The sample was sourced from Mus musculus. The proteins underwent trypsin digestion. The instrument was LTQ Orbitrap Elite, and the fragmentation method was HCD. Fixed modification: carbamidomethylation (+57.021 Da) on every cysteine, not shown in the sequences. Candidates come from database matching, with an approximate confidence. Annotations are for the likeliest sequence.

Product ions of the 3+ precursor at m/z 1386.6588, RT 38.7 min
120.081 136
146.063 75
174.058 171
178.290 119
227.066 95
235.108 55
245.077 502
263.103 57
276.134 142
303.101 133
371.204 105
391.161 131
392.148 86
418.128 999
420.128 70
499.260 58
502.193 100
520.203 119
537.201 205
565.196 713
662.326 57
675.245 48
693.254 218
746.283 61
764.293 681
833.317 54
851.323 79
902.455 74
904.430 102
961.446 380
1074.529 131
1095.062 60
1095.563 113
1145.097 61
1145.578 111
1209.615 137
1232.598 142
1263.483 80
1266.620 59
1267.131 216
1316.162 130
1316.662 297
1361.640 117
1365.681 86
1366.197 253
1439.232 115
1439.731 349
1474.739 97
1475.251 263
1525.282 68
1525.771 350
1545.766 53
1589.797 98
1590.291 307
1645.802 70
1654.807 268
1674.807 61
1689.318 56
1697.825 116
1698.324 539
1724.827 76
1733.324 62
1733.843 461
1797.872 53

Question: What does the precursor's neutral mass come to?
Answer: Take the m/z, subtract 1.00728, multiply what remains by 3, and you get 4156.955 Da.

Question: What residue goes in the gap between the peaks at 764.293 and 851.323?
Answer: Gap 87.030: serine (S), residue mass 87.032.

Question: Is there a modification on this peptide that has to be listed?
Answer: Yes, this peptide carries acetylation on the N-terminus.

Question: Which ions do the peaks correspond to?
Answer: 371.204 y3 | 499.260 y4 | 662.326 y5 | 904.430 y8 | 961.446 y9 | 1074.529 y10 | 1145.578 y11 | 1232.598 y12 | 1361.640 y13 | 1474.739 y14 | 1545.766 y15 | 1674.807 y16 | 1095.062 y21++ | 1266.620 y24++ | 1316.162 y25++ | 1439.232 y27++ | 1525.282 y29++ | 1589.797 y30++ | 1697.825 y32++ | 174.058 b1 | 303.101 b2 | 418.128 b3 | 565.196 b4 | 693.254 b5 | 764.293 b6 | 851.323 b7 | 1645.802 y31-NH3++ | 1689.318 y32-NH3++ | 1724.827 y33-NH3++ | 675.245 b5-H2O | 746.283 b6-H2O | 833.317 b7-H2O | 1263.483 b11-H2O | 146.063 a1 | 537.201 a4 | 227.066 int ED-H2O | 235.108 int AY | 245.077 int ED | 263.103 int DF | 276.134 int FQ | 391.161 int DFQ | 520.203 int EDFQ | 120.081 imm F | 1095.563 y21++ 13C | 1316.662 y25++ 13C | 1439.731 y27++ 13C | 1590.291 y30++ 13C

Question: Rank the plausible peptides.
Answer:
1) [Acetyl]-MEDFQASEETAFVVDEVSSIVKEAIESAIGGNAYQHSK	0.99

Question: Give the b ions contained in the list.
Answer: b1, b2, b3, b4, b5, b6 and b7.

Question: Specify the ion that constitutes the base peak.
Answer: m/z 418.128 is assigned as b3, that is, the first 3 residues (MED), charge 1+.